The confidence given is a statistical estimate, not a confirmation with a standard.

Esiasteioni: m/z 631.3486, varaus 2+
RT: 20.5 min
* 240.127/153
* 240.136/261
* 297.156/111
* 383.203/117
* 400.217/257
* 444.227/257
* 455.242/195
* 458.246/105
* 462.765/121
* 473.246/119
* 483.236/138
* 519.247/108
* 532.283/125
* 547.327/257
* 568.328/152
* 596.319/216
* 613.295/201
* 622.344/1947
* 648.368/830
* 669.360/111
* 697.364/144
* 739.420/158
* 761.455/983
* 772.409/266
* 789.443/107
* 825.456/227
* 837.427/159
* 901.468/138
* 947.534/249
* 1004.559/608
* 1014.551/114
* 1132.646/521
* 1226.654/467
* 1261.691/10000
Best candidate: EKGWLTWITK (99%)
PTMs: none; Calculated monoisotopic mass: 1260.6867 Da; Precursor error: -3.2 ppm; Bond coverage: 8 of 9; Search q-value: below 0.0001; Source protein: Outer membrane protein assembly factor BamA (Amuc_1053, B2UQZ4); Organism: Akkermansia muciniphila; Measured neutral mass: 1260.683 Da; Order not fixed by the main ion series: T9-K10
Explained peaks: {"1261.691": "precursor", "622.344": "precursor-H2O++", "761.455": "y(6)", "648.368": "y(5)", "1004.559": "y(8)", "1132.646": "y(9)", "240.136": "b(2)-H2O", "547.327": "y(4)", "947.534": "y(7)", "596.319": "b(5)-H2O", "697.364": "b(6)-H2O", "483.236": "b(4)-H2O", "901.468": "b(7)", "1014.551": "b(8)", "297.156": "b(3)-H2O"}

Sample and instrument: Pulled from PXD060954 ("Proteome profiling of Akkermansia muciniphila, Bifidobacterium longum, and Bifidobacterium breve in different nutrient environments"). Sample species: Akkermansia muciniphila ATCC BAA-835. Experimental condition: strain: ATCC BAA-835; treatment: monoculture; medium: BHI base medium; material: cell pellet; time: 24 h. The protease used was trypsin. The mass spectrometer was timsTOF Pro.